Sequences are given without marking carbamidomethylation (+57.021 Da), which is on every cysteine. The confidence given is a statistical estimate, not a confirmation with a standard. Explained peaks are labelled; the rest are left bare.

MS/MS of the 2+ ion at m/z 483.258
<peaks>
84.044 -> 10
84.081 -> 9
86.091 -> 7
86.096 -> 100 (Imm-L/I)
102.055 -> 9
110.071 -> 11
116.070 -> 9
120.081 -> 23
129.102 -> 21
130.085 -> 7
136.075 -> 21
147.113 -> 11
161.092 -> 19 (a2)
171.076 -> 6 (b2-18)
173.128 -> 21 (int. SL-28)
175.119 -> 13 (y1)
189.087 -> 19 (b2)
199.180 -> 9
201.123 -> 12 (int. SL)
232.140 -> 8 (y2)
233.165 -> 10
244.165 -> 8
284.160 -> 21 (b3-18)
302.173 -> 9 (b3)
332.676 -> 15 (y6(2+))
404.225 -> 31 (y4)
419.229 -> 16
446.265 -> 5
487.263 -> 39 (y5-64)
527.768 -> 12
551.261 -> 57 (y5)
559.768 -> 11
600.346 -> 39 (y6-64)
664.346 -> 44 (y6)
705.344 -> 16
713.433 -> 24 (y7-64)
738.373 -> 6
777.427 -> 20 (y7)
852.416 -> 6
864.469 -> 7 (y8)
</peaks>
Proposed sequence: TSLLM[+15.9949]TAGR, 0.99
Bonds covered: 7 of 8
Precursor neutral mass: 964.501 Da
Stretches of unproven order: T6-A7

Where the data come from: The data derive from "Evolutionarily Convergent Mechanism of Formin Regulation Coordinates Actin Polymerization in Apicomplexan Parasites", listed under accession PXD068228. Biological source: Toxoplasma gondii ME49. Sample details: strain: ME49; extract: in-gel tryptic digest. Enzyme used for proteolysis: trypsin. Acquisition instrument: Orbitrap Eclipse.